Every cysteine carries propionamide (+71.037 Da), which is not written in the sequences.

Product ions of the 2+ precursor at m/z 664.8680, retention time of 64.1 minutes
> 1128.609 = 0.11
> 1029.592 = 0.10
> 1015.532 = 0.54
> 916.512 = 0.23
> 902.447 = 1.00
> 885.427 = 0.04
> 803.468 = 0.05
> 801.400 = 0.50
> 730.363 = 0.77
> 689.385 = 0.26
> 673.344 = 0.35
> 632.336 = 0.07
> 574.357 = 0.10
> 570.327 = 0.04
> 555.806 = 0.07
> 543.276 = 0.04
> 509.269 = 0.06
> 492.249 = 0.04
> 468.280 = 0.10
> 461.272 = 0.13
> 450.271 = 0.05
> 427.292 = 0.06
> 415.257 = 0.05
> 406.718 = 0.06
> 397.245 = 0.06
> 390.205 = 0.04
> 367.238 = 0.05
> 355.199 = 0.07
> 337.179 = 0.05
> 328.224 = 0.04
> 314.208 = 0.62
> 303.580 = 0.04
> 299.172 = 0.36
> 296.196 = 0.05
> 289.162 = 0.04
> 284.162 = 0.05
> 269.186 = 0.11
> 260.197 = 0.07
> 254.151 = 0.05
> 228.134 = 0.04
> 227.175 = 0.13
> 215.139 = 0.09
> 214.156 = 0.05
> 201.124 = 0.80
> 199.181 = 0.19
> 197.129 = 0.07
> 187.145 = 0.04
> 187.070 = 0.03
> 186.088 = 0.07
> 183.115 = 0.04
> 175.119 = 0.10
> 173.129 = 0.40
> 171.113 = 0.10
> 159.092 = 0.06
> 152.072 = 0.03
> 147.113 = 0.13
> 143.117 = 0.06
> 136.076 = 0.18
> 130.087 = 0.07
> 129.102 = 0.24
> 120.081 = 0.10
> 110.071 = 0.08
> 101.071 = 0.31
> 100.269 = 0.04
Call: SLIITAGPWTNR
Posterior probability: 99%
Could also be: nothing close
Formula: C60H97N17O17
Monoisotopic mass: 1327.7248 Da
Mass error: -2.5 ppm
Explained intensity: 61%
Backbone bonds with an ion: 8 of 11
Organism: Bos taurus
Peak assignments: y8 902.45, b2 201.12, y6 730.36, b3 314.21, y9 1015.53, y7 801.40, a2 173.13, y5 673.34, int. LI-CO 199.18, int. LI 227.18, y10 1128.61, y1 175.12, int. IT 215.14, int. IT-H2O 197.13, y10-H2O 2+ 555.81, b4 427.29, Imm-W 159.09, b3-H2O 296.20, int. IIT 328.22, y8-NH3 885.43, int. IT-CO 187.15, y2 289.16, b2-H2O 183.12
Apparently also in the isolation window: LGQLNIDISNIK (2+, m/z 664.38): y1 147.11, b2 171.11, y2 260.20, b3 299.17, y4 461.27, y5 574.36, y6 689.39, y8 916.51, y9 1029.59

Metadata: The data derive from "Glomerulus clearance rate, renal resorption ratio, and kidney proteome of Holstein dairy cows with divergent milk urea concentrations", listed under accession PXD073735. The specimen is from Bos taurus. Sample conditions: strain: German Holstein; material: kidney cortex and medulla; medium: total mixed ration, 15% crude protein. The proteins underwent trypsin digestion. These spectra were measured on Q Exactive HF.